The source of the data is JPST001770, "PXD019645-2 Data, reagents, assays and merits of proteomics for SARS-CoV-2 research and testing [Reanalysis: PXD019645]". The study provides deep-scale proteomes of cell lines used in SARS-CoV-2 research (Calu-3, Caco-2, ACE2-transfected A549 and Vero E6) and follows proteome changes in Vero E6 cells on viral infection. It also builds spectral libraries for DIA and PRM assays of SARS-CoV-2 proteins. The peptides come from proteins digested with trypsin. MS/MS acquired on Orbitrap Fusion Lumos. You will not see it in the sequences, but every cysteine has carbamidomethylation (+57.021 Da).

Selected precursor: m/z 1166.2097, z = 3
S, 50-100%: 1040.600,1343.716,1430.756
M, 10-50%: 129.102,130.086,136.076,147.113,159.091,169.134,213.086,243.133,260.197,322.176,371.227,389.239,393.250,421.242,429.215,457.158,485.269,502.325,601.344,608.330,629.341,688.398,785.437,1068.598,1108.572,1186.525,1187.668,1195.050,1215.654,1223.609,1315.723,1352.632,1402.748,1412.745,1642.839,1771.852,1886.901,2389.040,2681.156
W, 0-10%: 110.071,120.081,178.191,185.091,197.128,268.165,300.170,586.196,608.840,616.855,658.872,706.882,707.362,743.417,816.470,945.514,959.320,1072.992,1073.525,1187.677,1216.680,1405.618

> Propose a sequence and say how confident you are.
(pyro)-QLPVAHRPSVFQSPDEDEEEDYEQWLEIK
How sure: 99%

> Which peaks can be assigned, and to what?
[(110.071, "H immonium"), (120.081, "F immonium"), (129.102, "y(1)-18"), (130.086, "y(1)-17"), (136.076, "Y immonium"), (147.113, "y(1)"), (159.091, "W immonium"), (185.091, "internal PS"), (197.128, "a(2)"), (213.086, "internal PD"), (243.133, "internal LE"), (260.197, "y(2)"), (268.165, "internal PVA"), (300.170, "internal WL"), (322.176, "b(3)"), (371.227, "y(3)-18"), (389.239, "y(3)"), (393.250, "a(4)"), (421.242, "b(4)"), (429.215, "internal WLE"), (457.158, "internal PDED"), (485.269, "b(9)^2+"), (502.325, "y(4)"), (586.196, "internal PDEDE"), (601.344, "a(6)"), (608.330, "b(11)^2+"), (629.341, "b(6)"), (688.398, "y(5)"), (706.882, "b(13)-18^2+"), (707.362, "b(13)-17^2+"), (785.437, "b(7)"), (816.470, "y(6)"), (945.514, "y(7)"), (1040.600, "a(10)"), (1068.598, "b(10)"), (1072.992, "b(19)^2+"), (1108.572, "y(8)"), (1186.525, "b(21)-17^2+"), (1187.668, "a(11)"), (1195.050, "b(21)^2+"), (1215.654, "b(11)"), (1223.609, "y(9)"), (1315.723, "a(12)"), (1343.716, "b(12)"), (1352.632, "y(10)"), (1412.745, "b(13)-18"), (1430.756, "b(13)"), (1642.839, "b(15)"), (1771.852, "b(16)"), (1886.901, "b(17)"), (2389.040, "b(21)"), (2681.156, "b(23)")]

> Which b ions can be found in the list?
b3, b4, b6, b7, b9, b10, b11, b12, b13, b15, b16, b17, b19, b21 and b23.